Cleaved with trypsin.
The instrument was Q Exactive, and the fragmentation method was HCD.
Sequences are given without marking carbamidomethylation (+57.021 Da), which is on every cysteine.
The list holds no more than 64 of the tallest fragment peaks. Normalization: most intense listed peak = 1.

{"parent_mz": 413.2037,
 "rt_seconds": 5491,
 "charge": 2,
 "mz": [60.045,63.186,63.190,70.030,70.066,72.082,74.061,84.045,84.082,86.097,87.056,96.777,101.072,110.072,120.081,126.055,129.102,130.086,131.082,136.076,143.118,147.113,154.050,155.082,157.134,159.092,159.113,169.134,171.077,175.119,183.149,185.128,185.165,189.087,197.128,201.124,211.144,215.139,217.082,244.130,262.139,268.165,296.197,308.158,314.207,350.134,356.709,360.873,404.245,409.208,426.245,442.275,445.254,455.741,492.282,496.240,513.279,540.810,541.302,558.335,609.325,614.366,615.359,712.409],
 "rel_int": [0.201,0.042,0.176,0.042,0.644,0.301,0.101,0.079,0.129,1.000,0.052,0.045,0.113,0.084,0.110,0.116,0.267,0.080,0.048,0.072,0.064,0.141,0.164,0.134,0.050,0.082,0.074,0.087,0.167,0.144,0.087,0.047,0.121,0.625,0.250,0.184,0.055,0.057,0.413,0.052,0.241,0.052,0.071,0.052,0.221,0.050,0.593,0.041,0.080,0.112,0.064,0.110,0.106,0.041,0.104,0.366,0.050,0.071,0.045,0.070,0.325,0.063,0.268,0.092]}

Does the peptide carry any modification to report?
No.

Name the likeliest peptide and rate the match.
SEISFDK
Certainty: confident

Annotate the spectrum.
147.113 y1, 262.139 y2, 409.208 y3, 496.240 y4, 609.325 y5, 217.082 b2, 129.102 y1-H2O, 130.086 y1-NH3, 244.130 y2-H2O, 60.045 a1, 189.087 a2, 350.134 internal-SFD, 84.045 E-H2O immonium, 84.082 K-NH3 immonium, 86.097 L/I immonium, 120.081 F immonium

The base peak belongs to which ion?
m/z 86.097, ion L/I immonium, the immonium ion of leucine or isoleucine.

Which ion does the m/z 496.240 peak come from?
Ion: y4. m/z: 496.240. Corresponds to the last 4 residues (SFDK), charge 1+.

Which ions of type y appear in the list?
y1, y2, y3, y4 and y5.

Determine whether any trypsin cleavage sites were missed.
Missed cleavages: none.